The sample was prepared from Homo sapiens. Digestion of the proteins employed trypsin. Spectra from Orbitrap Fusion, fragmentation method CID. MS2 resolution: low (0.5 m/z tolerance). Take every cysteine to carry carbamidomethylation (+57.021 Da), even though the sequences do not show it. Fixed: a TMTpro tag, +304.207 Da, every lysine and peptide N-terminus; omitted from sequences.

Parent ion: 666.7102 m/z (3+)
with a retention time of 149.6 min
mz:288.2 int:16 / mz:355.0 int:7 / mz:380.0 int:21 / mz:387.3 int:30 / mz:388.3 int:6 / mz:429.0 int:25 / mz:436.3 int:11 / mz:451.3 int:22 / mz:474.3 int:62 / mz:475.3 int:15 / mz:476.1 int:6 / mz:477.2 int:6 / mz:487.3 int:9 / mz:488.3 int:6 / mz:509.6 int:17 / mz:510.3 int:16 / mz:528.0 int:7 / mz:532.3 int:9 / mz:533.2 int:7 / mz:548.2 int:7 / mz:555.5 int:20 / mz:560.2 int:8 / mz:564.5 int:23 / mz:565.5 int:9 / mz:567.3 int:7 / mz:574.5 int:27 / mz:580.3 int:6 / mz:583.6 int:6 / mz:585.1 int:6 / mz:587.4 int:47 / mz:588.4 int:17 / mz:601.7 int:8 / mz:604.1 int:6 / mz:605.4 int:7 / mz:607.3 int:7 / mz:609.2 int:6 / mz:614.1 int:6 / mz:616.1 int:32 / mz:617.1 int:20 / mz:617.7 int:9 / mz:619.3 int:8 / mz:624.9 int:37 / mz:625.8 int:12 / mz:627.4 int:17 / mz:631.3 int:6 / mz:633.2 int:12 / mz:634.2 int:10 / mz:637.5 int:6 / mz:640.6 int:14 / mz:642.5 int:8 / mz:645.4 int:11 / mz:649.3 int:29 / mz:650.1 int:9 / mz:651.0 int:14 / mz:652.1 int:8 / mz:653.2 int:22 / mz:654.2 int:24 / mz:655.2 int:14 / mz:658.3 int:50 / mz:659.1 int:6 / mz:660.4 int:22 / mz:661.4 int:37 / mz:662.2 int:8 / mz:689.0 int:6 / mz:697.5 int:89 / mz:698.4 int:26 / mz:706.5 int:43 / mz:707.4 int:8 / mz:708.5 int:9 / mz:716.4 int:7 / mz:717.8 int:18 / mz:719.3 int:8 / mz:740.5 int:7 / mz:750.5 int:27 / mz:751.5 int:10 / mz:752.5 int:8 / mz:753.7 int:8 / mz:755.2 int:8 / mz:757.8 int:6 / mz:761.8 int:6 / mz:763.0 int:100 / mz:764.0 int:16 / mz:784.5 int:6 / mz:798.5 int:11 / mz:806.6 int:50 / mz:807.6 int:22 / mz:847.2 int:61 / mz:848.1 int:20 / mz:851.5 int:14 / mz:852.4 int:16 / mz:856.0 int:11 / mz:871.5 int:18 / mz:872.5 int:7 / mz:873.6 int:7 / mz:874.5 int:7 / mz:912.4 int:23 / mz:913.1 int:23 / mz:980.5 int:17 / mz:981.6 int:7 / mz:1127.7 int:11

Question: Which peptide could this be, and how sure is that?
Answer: NLEPLFETYLSVLR
Chance of being right: 99%

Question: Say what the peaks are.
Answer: 288.2 (y2) | 387.3 (y3) | 388.3 (y3 M+1) | 474.3 (y4) | 475.3 (y4 M+1) | 532.3 (b2) | 564.5 (y9++) | 574.5 (b7++) | 587.4 (y5) | 588.4 (y5 M+1) | 616.1 (b8-H2O++) | 624.9 (b8++) | 661.4 (b3) | 662.2 (b3 M+1) | 697.5 (b9-H2O++) | 706.5 (b9++) | 740.5 (b4-H2O) | 750.5 (y6) | 751.5 (y6 M+1) | 763.0 (b10++) | 806.6 (b11++) | 847.2 (b12-H2O++) | 851.5 (y7) | 856.0 (b12++) | 871.5 (b5) | 872.5 (b5 M+1) | 980.5 (y8) | 981.6 (y8 M+1) | 1127.7 (y9)

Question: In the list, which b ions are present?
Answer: b2, b3, b5, b7, b8, b9, b10, b11 and b12.

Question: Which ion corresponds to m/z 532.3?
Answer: Ion b2 is the peak at m/z 532.3: the first 2 residues (NL), charge 1+.

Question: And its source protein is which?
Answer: Keratin, type II cytoskeletal 4 (KRT4, P19013), residues 183 to 196.